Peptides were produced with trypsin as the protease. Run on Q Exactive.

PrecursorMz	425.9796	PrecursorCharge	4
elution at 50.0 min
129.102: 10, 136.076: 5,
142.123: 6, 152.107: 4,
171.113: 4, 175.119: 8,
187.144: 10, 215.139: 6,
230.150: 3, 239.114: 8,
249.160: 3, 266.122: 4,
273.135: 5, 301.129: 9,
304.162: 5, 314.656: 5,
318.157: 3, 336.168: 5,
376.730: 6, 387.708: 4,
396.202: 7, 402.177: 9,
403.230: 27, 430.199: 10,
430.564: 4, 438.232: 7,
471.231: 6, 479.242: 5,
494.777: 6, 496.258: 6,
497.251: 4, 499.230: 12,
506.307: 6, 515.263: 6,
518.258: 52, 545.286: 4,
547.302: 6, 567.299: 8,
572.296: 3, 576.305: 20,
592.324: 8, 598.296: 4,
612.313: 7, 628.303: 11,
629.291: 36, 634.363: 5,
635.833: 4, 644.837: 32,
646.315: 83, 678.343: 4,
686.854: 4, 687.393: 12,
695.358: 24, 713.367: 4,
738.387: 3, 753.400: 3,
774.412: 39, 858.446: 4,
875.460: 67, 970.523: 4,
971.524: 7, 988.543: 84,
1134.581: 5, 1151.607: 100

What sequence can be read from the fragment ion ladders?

The neutral mass of the precursor (m/z 425.9796, 4+) is 1699.889 Da.

Reading from the C-terminal end, the y series starts at water plus a proton (19.018):
y1 175.119: +156.101 = R
y2 304.162: +129.043 = E
y3 403.230: +99.068 = V
y4 518.258: +115.028 = D
y5 646.315: +128.057 = Q
y6 774.412: +128.097 = K
y7 875.460: +101.048 = T
y8 988.543: +113.083 = L/I
y9 1151.607: +163.064 = Y
Gap from the last y ion to MH+: 549.29 = a stretch that the mass alone does not identify

The b series goes from the N-terminus, and its starting value is a proton (1.007):
b2 215.139: +214.132 = a gap that could be L/I + T
b 713.367: +498.228 = a stretch that the mass alone does not identify

Between the cleavages of b 215.139 and y 1151.607, by the precursor mass: 335.16 = a stretch that the mass alone does not identify

Together the steps give <gap 214.132><gap 335.16>YLTKQDVER, with each open stretch written as its mass. Leu and Ile weigh the same, so both are written L.

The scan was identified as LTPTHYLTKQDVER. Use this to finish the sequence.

The gap of 214.132 is LT, calculated 214.132.
The gap of 335.16 is PTH, calculated 335.159.
Total: 1699.889 Da calculated, 1699.889 Da from the precursor.

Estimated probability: 0.99
Labelled peaks: 136.076 (Y immonium), 175.119 (y1), 187.144 (a2), 215.139 (b2), 230.150 (internal TK), 239.114 (internal TH), 273.135 (internal HY-CO), 301.129 (internal HY), 304.162 (y2), 314.656 (y5-H2O 2+), 318.157 (internal PTH-H2O), 336.168 (internal PTH), 387.708 (y6 2+), 402.177 (internal THY), 403.230 (y3), 438.232 (y7 2+), 494.777 (y8 2+), 496.258 (y12 3+), 499.230 (internal PTHY), 515.263 (internal THYL), 518.258 (y4), 567.299 (y9-H2O 2+), 576.305 (y9 2+), 592.324 (b10 2+), 612.313 (internal PTHYL), 628.303 (y5-H2O), 629.291 (y5-NH3), 635.833 (y10-H2O 2+), 644.837 (y10 2+), 646.315 (y5), 695.358 (y11 2+), 713.367 (b6), 774.412 (y6), 875.460 (y7), 971.524 (y8-NH3), 988.543 (y8), 1134.581 (y9-NH3), 1151.607 (y9)